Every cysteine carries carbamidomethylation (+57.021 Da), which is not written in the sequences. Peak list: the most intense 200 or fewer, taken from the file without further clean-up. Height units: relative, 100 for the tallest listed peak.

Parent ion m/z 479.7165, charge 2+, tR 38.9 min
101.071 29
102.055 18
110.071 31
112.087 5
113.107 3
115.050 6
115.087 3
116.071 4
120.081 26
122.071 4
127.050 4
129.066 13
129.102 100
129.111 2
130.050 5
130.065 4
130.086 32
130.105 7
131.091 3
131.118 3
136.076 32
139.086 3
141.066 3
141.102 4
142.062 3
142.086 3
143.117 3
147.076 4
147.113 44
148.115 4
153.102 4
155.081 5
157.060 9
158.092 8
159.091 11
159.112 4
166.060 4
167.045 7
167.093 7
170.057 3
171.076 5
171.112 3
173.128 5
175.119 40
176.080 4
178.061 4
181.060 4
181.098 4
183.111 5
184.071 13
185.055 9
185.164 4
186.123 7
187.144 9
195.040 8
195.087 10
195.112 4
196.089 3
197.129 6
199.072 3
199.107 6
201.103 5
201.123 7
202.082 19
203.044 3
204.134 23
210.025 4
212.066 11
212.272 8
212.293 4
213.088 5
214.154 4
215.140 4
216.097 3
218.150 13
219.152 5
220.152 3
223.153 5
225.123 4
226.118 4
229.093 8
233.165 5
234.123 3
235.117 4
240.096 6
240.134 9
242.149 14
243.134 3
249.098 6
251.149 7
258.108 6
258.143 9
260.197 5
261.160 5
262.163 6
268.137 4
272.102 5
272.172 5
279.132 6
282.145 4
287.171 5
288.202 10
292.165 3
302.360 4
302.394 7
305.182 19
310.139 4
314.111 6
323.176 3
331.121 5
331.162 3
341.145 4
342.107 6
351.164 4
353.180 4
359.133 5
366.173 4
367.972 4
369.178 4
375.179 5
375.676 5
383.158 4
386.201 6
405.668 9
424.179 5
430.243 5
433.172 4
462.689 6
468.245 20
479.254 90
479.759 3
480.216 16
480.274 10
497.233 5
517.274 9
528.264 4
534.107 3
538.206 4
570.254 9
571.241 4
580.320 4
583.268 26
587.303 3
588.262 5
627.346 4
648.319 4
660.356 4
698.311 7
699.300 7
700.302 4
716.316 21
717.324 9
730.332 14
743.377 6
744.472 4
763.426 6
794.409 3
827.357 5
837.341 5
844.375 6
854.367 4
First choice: NNFDYTGK
Reliability: confident
Chemical formula: C42H59N11O15 | Theoretical neutral mass: 957.4192 Da
Ion assignments:
y1 147.113
y2 204.134
y3 305.182
y4 468.245
y5 583.268
y6 730.332
y7 844.375
b2 229.093
y1-18 129.102
y1-17 130.086
y2-18 186.123
y3-18 287.171
y7-17 827.357
b2-17 212.066
b3-17 359.133
imm. F 120.081
imm. Y 136.076
y1-17 M+1 131.091
y1 M+1 148.115

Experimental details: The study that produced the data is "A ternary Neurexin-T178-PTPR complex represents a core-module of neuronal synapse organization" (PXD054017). Species listed for the study: Mus musculus and Rattus norvegicus. The protease used was trypsin. Fragmentation: HCD.